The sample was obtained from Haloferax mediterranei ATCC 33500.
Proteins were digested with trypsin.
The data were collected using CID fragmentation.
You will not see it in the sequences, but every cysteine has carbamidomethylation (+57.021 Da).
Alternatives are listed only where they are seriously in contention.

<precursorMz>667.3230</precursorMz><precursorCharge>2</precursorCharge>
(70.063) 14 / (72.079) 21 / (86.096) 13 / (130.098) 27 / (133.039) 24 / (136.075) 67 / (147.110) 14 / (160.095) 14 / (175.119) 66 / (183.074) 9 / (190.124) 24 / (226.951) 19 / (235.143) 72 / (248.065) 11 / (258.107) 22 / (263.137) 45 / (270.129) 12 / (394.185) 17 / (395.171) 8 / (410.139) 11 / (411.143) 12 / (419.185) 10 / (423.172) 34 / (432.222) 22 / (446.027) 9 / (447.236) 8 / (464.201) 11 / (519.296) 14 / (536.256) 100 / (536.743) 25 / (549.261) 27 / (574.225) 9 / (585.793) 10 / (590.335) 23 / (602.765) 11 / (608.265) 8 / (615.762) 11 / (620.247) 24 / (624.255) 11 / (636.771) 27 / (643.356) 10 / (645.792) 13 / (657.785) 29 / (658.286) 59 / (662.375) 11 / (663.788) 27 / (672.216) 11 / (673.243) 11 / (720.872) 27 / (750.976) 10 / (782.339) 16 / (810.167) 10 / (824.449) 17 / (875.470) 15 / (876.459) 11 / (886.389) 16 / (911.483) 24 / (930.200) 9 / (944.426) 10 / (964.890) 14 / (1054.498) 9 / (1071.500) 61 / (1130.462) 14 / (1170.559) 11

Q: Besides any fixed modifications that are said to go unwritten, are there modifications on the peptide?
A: No reportable modification.

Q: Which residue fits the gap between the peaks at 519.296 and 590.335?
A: A gap of 71.039 fits alanine (A), residue mass 71.037.

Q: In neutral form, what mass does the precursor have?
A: Using (m/z − 1.00728) × 2, the mass is 1332.631 Da.

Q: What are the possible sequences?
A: YVCSPHAALGMK
Reliability: 99%

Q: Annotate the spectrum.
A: y(5) at 519.30, y(6) at 590.34, y(8) at 824.45, y(9) at 911.48, y(10) at 1071.50, y(10)++ at 536.26, y(11) at 1170.56, y(11)++ at 585.79, b(2) at 263.14, b(3) at 423.17, b(8) at 886.39, y(9)-H2O++ at 447.24, y(10)-NH3 at 1054.50, a(2) at 235.14, a(3) at 395.17, Imm-P at 70.06, Imm-V at 72.08, Imm-L/I at 86.10, Imm-Y at 136.08

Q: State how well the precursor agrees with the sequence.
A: We calculate m/z 667.3232, so the error is -0.3 ppm.

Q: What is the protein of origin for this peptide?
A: Halocyanin (hcp5, I3R6L9), residues 140 to 151.

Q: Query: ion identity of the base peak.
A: m/z 536.256, ion y(10)++, the last 10 residues (CSPHAALGMK), charge 2+.